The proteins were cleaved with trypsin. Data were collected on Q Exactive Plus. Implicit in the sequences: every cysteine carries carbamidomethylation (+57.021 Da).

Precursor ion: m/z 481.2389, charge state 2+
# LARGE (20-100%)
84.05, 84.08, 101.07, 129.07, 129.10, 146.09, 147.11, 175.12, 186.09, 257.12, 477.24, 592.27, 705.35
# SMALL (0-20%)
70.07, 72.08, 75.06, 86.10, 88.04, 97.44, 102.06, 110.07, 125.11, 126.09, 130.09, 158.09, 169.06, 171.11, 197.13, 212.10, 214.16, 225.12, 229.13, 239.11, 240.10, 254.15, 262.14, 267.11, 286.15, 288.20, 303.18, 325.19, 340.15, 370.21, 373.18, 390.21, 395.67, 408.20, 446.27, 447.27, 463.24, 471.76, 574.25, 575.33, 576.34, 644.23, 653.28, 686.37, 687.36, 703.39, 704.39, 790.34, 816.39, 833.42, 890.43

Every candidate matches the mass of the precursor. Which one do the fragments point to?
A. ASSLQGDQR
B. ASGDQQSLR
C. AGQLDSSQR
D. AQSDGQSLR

Choose C, AGQLDSSQR. Matches (b and y ions) = 3 for A, 3 for B, 11 for C and 3 for D.

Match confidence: 99%
Assignments: 175.12 is y1 | 303.18 is y2 | 390.21 is y3 | 477.24 is y4 | 592.27 is y5 | 705.35 is y6 | 833.42 is y7 | 890.43 is y8 | 129.07 is b2 | 257.12 is b3 | 370.21 is b4 | 158.09 is y1-NH3 | 286.15 is y2-NH3 | 373.18 is y3-NH3 | 574.25 is y5-H2O | 816.39 is y7-NH3 | 408.20 is y7-H2O^2 | 239.11 is b3-H2O | 240.10 is b3-NH3 | 101.07 is a2 | 229.13 is a3 | 186.09 is int GQ | 84.05 is imm. Q-NH3 | 86.10 is imm. L/I | 88.04 is imm. D